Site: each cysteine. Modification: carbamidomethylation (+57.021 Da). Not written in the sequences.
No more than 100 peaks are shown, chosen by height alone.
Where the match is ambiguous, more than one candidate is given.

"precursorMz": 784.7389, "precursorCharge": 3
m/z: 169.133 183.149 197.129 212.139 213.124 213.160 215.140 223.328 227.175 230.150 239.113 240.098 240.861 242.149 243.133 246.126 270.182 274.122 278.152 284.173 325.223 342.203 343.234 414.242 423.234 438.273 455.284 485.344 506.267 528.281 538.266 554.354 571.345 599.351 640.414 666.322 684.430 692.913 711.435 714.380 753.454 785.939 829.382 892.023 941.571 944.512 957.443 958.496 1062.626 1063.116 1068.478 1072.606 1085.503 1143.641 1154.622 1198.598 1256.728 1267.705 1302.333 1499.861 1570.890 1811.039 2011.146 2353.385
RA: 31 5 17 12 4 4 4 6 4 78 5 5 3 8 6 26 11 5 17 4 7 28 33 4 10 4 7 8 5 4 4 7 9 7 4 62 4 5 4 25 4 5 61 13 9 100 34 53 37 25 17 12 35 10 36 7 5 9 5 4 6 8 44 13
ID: SKGNVIDPFPVIQQYGADTFR (0.99)
Molecular formula: C107H162N28O32 | Bond coverage: 11 of 20 | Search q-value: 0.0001 | Organism: Nitrososphaera viennensis | Measured neutral mass: 2351.195 Da | Order taken from the database: S1-I6, P8-F9, G16-A17, T19-R21
Assignments: 423.234 (y3), 538.266 (y4), 666.322 (y6), 829.382 (y7), 957.443 (y8), 1085.503 (y9), 1198.598 (y10), 599.351 (b6), 714.380 (b7), 958.496 (b9), 528.281 (b10²⁺), 1154.622 (b11), 1267.705 (b12), 1068.478 (y9-NH3), 438.273 (internal PVIQ)

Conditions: Biological source: Nitrososphaera viennensis EN76. The study examines how the soil ammonia-oxidizing archaeon Nitrososphaera viennensis responds to copper limitation induced by the chelator TETA. Transcriptomics compared copper-limited and copper-replete cultures. Proteomics covered only two copper-limited cultures harvested on day 13, with no control proteomes. The sample: strain: EN76; material: cells; treatment: copper limitation (TETA chelator); time: 13 days; extract: TRIzol protein extract. The digestion used trypsin. What were the spectra measured on? Q Exactive Plus. Charge deconvolution was applied to those fragments whose charge was readable.